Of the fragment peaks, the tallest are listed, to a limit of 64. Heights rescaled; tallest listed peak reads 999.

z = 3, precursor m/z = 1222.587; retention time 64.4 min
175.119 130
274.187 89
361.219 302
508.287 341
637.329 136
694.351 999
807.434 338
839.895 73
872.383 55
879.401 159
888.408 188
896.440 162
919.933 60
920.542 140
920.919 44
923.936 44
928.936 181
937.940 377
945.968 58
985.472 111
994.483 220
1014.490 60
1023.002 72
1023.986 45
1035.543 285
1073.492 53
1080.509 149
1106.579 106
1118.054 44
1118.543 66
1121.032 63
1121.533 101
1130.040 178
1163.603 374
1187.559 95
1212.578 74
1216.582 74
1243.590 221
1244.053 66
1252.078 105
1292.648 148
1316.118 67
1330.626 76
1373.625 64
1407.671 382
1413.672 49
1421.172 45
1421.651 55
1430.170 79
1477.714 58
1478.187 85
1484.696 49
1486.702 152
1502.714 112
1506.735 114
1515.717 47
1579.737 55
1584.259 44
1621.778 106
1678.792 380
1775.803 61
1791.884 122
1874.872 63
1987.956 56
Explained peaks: y1 +R at 175.119 | y2 +V at 274.187 | y3 +S at 361.219 | y4 +F at 508.287 | y5 +E at 637.329 | y6 +G at 694.351 | y7 +L at 807.434 | y9 +DL at 1035.543 | y10 +A at 1106.579 | y11 +G at 1163.603 | y12 +E at 1292.648 | y13 +D at 1407.671 | y14 +V at 1506.735 | y15 +D at 1621.778 | y16 +G at 1678.792 | y16^2 at 839.895 | y17 +I at 1791.884 | y17^2 at 896.440 | y18^2 +V at 945.968 | b11 at 1243.590 | b12 +S at 1330.626 | b14 +TA at 1502.714 | b17 +GSE at 1775.803 | b17^2 at 888.408 | b18 +V at 1874.872 | b18^2 at 937.940 | b19 +I at 1987.956 | b19^2 at 994.483 | b20^2 +G at 1023.002 | b21^2 +D at 1080.509 | b22^2 +V at 1130.040 | b23^2 +D at 1187.559 | b24^2 +E at 1252.078 | b27^2 +GAD at 1373.625 | b28^2 +L at 1430.170 | b29^2 +L at 1486.702 | b31^2 +GE at 1579.737 | b13-H2O at 1413.672 | b14-H2O at 1484.696 | b17-H2O^2 at 879.401 | b18-H2O^2 at 928.936 | b19-H2O^2 at 985.472 | b22-H2O^2 at 1121.032 | b22-NH3^2 at 1121.533 | b28-NH3^2 at 1421.651 | b29-NH3^2 at 1478.187 | parent-H2O^3 at 1216.582
Peptide call: GINTDSLYHELSTAGSEVIGDVDEGADLLGEFSVR
Est. probability: 99%
Could also be: none
Molecular formula: C157H245N41O60 | Calculated mass: 3664.7380 Da | From protein: C-Jun-amino-terminal kinase-interacting protein 3 (MAPK8IP3, Q9UPT6) | Residues: 376-410 | Taxon: Homo sapiens | Observed mass: 3664.739 Da

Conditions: Taxonomy: Homo sapiens. Fragmented by HCD.